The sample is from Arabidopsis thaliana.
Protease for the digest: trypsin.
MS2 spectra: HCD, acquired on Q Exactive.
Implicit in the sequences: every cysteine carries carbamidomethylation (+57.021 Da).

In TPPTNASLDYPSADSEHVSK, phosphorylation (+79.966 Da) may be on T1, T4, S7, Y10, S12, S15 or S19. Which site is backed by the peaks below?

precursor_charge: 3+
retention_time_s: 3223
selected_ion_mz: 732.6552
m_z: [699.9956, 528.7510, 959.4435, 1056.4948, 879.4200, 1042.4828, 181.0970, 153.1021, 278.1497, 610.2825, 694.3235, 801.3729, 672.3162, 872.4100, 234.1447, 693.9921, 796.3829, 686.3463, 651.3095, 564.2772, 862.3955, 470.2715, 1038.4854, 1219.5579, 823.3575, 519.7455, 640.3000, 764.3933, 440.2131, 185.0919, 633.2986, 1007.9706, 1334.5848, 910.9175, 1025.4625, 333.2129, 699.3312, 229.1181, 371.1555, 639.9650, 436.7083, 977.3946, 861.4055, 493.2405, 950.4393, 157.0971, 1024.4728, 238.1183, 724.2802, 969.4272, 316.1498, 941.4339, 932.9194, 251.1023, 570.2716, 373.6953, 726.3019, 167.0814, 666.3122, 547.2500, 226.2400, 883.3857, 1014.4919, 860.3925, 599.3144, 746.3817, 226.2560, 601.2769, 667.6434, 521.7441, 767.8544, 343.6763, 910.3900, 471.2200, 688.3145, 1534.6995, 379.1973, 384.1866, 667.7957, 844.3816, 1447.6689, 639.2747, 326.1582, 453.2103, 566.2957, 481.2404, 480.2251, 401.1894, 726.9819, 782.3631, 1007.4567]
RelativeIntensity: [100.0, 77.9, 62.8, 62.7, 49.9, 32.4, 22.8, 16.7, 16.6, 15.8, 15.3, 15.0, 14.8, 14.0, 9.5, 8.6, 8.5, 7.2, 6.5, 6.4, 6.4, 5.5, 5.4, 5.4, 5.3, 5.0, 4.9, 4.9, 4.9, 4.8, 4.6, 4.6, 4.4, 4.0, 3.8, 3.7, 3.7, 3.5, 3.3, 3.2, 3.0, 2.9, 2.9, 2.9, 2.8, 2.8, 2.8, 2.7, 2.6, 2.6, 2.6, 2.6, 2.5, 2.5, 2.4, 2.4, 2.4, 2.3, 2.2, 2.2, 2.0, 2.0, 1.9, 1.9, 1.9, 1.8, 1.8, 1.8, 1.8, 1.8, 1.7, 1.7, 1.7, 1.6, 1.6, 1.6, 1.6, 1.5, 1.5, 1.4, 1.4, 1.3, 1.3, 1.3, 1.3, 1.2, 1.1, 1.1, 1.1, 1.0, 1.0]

Ion(s) y17++ at 910.9175 and y19++ at 1007.9706: match for T1, no match for T4. Supporting ion data: y16++ at 860.3925, y17++ at 910.9175 and y19++ at 1007.9706. Fit: T1, not S7. Ion(s) y11++ at 610.2825, y19++ at 1007.9706 and y11 at 1219.5579: match for T1, no match for Y10. T[Phospho]PPTNASLDYPSADSEHVSK, with T1 as the site.

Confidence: 99%
Fragment assignments:
  234.1447 y2 +SK
  333.2129 y3 +V
  470.2715 y4 +H
  599.3144 y5 +E
  686.3463 y6 +S
  343.6763 y6++
  801.3729 y7 +D
  401.1894 y7++
  872.4100 y8 +A
  436.7083 y8++
  959.4435 y9 +S
  480.2251 y9++
  1056.4948 y10 +P
  528.7510 y10++
  1219.5579 y11 +Y
  610.2825 y11++
  1334.5848 y12 +D
  667.7957 y12++
  1447.6689 y13 +L
  1534.6995 y14 +S
  767.8544 y14++
  860.3925 y16++ +NA
  910.9175 y17++ +T
  639.9650 y18+++ +P
  1007.9706 y19++ +P
  672.3162 y19+++
  977.3946 b9
  941.4339 y9-H2O
  471.2200 y9-H2O++
  1038.4854 y10-H2O
  519.7455 y10-H2O++
  601.2769 y11-H2O++
  950.4393 y18-H2O++
  181.0970 b2-H3PO4
  278.1497 b3-H3PO4
  379.1973 b4-H3PO4
  493.2405 b5-H3PO4
  564.2772 b6-H3PO4
  651.3095 b7-H3PO4
  764.3933 b8-H3PO4
  879.4200 b9-H3PO4
  1042.4828 b10-H3PO4
  883.3857 b17-H3PO4++
  932.9194 b18-H3PO4++
  699.9956 prec-H3PO4+++
  726.9819 prec-NH3+++
  157.0971 int. PS-CO
  167.0814 int. PS-H2O
  185.0919 int. PS
  229.1181 int. LD
  316.1498 int. SLD
  371.1555 int. PSAD
  384.1866 int. PTNA
  453.2103 int. SEHV
  481.2404 int. PPTNA
  640.3000 y18+++ isotope